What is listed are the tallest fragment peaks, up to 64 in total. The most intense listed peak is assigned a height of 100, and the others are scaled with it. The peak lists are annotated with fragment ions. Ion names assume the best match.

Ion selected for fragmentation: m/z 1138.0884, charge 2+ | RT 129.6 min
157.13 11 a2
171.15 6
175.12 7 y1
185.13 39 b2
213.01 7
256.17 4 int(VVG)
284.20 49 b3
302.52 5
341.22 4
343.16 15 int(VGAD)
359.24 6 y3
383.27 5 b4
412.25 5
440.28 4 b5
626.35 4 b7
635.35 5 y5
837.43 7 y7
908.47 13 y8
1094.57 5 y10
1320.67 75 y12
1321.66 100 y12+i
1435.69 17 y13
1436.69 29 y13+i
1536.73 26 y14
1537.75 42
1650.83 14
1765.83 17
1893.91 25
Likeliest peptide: ALVVGADLTDPESVAAMFEAIR
How sure: very high
Alternative assignments: none
Modifications: none; Theoretical neutral mass: 2274.1566 Da; Bonds covered: 14 of 21; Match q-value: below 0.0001; Precursor neutral mass: 2274.162 Da; Order taken from the database: A1-L2, A6-D7, P11-E12, S13-V14, A16-M17, F18-E19, A20-I21

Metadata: Source species: Microbacterium sp. Sample conditions: strain: HG3. Digestion was done with trypsin. Source instrument: Q Exactive HF.